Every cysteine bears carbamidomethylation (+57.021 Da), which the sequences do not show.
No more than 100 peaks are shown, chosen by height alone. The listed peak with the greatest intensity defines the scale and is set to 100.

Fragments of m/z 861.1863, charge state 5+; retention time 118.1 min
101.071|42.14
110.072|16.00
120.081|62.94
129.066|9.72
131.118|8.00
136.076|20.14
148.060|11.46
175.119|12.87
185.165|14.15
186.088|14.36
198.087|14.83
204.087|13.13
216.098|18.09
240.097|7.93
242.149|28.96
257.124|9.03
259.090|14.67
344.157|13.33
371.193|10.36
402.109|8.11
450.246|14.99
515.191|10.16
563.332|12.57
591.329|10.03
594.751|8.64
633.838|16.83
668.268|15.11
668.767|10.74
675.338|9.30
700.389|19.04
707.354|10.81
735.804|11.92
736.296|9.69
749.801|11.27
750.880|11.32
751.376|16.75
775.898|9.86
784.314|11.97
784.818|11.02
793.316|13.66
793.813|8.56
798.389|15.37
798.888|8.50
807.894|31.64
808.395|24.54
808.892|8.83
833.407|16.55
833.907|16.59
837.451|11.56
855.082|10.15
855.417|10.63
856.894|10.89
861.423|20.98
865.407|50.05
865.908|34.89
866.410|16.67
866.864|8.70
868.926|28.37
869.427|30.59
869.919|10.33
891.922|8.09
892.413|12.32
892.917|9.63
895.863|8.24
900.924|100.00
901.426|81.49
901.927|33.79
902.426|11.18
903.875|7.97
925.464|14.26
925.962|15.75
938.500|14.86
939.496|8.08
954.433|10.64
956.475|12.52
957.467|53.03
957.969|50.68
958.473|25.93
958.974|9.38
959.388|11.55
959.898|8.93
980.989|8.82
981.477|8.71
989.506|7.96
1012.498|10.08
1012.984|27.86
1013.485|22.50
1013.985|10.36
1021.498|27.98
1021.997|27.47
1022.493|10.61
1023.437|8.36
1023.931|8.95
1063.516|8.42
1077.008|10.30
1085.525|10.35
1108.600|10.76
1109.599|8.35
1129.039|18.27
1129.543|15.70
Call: QPGMMEVNQNIILNNDNIAFGGQNCNNSNNPNGNNNNSR
Match confidence: 55%
Neutral mass: 4300.895 Da
Interpreted peaks:
ion	m/z
a1	101.071
immonium F	120.081
y1	175.119

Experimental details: Species: Aedes aegypti aegypti. Sample details: material: eggshell from mature ovarian follicles; extract: 6 M guanidine hydrochloride extraction, gel band; time: 4 days after blood meal. For digestion, trypsin was used. Spectra were acquired on Q Exactive Plus.